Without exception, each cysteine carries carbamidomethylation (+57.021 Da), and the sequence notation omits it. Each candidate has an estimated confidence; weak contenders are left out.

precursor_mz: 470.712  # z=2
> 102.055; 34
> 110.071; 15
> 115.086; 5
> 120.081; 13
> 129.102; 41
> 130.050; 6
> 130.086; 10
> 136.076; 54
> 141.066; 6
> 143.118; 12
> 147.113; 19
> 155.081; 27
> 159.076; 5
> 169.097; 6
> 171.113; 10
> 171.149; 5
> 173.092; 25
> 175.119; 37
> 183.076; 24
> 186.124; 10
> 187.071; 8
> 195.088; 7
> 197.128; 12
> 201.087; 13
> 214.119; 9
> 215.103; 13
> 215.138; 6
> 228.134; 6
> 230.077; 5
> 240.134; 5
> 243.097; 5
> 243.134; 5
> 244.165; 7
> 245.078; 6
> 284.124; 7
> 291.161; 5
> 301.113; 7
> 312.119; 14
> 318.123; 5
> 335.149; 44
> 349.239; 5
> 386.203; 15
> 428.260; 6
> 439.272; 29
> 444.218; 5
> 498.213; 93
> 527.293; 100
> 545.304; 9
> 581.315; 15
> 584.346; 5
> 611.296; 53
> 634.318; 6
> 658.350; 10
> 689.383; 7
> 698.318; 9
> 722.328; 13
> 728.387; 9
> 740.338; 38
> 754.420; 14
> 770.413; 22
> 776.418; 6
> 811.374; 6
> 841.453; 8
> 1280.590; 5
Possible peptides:
1. EAELYCR [99%]
Modifications: only the fixed ones
Chemical formula: C39H61N11O14S
Calculated monoisotopic mass: 939.4120 Da
Intensity explained: 45%
Order not fixed by the main ion series: none
Fragment ions: 498.213 [y3+] | 136.076 [immonium Y] | 611.296 [y4+] | 335.149 [y2+] | 740.338 [y5+] | 175.119 [y1+] | 102.055 [a1+] | 173.092 [a2+] | 183.076 [b2-H2O+] | 312.119 [b3-H2O+] | 201.087 [b2+] | 722.328 [y5-H2O+] | 215.138 [int. EL-CO] | 811.374 [y6+] | 243.134 [int. EL] | 318.123 [y2-NH3+]

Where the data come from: Sample origin: Nicotiana benthamiana. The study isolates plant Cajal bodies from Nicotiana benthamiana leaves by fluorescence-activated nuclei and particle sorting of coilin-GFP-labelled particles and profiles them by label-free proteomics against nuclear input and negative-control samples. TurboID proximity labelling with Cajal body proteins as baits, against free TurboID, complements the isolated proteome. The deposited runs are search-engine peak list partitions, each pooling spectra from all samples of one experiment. Sample conditions: material: leaf nuclear fractions and isolated Cajal bodies; extract: fluorescence-activated sorted nuclei and particles, crosslink reversed; method: label-free, Orbitrap Exploris 480, top20 HCD; pooled peak list. Proteins were subjected to digestion with trypsin. The peak lists were processed by MaxQuant, which moves fragments of known charge to their 1+ m/z.